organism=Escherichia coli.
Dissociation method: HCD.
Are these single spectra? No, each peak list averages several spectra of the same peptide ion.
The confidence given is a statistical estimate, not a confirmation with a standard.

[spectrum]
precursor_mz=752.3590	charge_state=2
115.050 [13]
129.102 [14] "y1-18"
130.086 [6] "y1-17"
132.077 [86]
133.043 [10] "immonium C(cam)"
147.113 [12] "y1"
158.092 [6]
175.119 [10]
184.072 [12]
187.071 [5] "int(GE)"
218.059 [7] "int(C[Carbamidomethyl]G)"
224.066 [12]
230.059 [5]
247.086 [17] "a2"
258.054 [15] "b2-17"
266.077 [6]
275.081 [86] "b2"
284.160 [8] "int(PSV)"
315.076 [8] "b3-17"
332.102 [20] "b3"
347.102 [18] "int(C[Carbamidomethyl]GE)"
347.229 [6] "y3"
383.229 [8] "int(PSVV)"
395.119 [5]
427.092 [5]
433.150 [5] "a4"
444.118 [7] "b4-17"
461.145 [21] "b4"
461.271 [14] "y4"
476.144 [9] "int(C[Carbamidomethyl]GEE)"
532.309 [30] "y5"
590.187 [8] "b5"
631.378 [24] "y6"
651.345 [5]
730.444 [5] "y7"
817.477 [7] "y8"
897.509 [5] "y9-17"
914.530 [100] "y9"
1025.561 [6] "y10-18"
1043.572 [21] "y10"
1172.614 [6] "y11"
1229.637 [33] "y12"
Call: NC[Carbamidomethyl]GEEPSVVANTVK 0.99
Mods: carbamidomethylation on C2
Molecular formula: C61H102N18O24S
Protein match: Chaperonin GroEL (groEL, P0A6F5)
Stretches of unproven order: N1-C2, T12-V13